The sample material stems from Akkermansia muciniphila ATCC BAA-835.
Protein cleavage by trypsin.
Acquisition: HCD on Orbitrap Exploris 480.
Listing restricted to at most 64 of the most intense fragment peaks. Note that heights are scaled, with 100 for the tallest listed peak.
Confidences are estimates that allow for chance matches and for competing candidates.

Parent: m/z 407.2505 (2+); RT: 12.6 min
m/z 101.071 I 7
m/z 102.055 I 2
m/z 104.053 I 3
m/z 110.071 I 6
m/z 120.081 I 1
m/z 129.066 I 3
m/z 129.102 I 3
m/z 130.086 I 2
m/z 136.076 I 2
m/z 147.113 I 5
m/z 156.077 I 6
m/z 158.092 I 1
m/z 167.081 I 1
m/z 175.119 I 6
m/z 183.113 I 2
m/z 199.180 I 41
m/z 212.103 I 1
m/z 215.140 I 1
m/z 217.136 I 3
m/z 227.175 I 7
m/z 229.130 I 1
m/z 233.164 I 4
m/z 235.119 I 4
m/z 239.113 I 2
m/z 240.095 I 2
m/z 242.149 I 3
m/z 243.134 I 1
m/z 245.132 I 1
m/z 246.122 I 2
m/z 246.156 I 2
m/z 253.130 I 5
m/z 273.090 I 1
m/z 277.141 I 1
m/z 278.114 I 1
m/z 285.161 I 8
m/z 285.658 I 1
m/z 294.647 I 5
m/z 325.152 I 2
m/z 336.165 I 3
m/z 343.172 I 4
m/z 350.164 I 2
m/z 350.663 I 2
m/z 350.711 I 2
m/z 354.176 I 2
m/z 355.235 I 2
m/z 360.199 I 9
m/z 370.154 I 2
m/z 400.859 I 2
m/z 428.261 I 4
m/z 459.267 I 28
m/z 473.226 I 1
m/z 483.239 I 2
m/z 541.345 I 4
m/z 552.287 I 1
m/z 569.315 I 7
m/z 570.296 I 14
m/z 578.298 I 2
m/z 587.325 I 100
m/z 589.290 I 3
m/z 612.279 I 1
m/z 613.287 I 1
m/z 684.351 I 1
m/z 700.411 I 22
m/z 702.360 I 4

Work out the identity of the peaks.
y1 +R	175.12
y2 +A	246.16
y3 +N	360.20
y4 +V	459.27
y5 +Q	587.33
y6 +I	700.41
y6(2+)	350.71
b2 +II	227.18
b3 +Q	355.24
y1-NH3	158.09
y2-NH3	229.13
y3-NH3	343.17
y5-NH3	570.30
a2	199.18
internal IQ	242.15
immonium Q	101.07

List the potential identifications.
IIQVNAR (prob. 99%)

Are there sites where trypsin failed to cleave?
No missed cleavages.

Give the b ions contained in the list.
b2 and b3.

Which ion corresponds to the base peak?
The signal at m/z 587.325 corresponds to y5, namely the last 5 residues (QVNAR), charge 1+.